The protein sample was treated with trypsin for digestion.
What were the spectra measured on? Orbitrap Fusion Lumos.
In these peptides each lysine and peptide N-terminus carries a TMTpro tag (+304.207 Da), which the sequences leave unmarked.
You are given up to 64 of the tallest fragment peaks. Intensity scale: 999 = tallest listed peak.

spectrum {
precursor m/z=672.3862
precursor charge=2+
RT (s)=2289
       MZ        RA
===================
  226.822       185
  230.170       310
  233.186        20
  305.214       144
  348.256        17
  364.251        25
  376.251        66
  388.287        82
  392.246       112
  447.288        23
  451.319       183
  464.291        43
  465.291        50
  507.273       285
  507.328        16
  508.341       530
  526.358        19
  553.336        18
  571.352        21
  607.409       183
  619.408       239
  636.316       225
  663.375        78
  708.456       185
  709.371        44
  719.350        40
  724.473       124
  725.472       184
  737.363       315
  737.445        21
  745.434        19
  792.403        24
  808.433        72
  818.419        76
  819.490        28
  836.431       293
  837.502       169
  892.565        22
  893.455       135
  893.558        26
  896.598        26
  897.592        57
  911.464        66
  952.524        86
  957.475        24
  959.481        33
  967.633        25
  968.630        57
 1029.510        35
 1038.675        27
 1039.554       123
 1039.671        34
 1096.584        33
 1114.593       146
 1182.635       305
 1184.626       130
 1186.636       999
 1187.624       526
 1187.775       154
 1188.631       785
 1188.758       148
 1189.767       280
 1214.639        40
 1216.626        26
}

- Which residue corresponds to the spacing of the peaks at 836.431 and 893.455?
  The gap equals 57.024 and corresponds to glycine (G), which has a residue mass of 57.021.

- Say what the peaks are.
  305.214 (intact tag); 364.251 (a1); 392.246 (b1); 451.319 (y1); 507.273 (b2); 508.341 (y2); 607.409 (y3); 636.316 (b3); 663.375 (parent-H2O++); 708.456 (y4); 709.371 (a4); 719.350 (b4-H2O); 737.363 (b4); 808.433 (a5); 818.419 (b5-H2O); 819.490 (y5-H2O); 836.431 (b5); 837.502 (y5); 893.455 (b6); 952.524 (y6)

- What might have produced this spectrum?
  SDETVGK - 0.99

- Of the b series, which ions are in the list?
  b1, b2, b3, b4, b5 and b6.

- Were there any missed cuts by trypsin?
  No.

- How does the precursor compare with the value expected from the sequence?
  Theoretical m/z 672.3867; mass error -0.8 ppm.